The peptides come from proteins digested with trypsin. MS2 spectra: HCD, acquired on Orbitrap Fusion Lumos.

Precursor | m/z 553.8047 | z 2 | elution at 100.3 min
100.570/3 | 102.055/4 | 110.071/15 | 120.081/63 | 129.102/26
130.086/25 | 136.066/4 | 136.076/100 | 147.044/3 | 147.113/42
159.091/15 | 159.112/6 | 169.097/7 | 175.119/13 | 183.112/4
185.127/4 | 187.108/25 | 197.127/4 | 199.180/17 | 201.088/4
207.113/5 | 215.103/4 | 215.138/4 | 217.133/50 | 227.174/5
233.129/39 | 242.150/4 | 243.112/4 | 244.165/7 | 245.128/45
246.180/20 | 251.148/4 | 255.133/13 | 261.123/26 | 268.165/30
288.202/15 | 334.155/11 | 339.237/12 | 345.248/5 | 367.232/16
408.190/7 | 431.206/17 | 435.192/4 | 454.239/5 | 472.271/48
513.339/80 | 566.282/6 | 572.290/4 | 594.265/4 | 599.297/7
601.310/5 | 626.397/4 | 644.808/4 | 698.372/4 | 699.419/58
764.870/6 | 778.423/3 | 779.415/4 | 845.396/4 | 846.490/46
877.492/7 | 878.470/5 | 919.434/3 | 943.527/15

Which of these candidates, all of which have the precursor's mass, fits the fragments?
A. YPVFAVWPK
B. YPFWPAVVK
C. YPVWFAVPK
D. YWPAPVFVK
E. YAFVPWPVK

Answer: B

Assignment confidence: secure, 99%
Explained peaks: F immonium 120.081, y1-H2O 129.102, y1-NH3 130.086, Y immonium 136.076, y1 147.113, W immonium 159.091, int. PA 169.097, int. PF-CO 217.133, a2 233.129, b2-H2O 243.112, int. PF 245.128, y2 246.180, b2 261.123, int. PAV 268.165, int. FW 334.155, y3 345.248, int. PAVV 367.232, b3 408.190, int. PFW 431.206, y8²⁺ 472.271, y5 513.339, b4 594.265, int. PFWPA 599.297, y6 699.419, y7 846.490, y8 943.527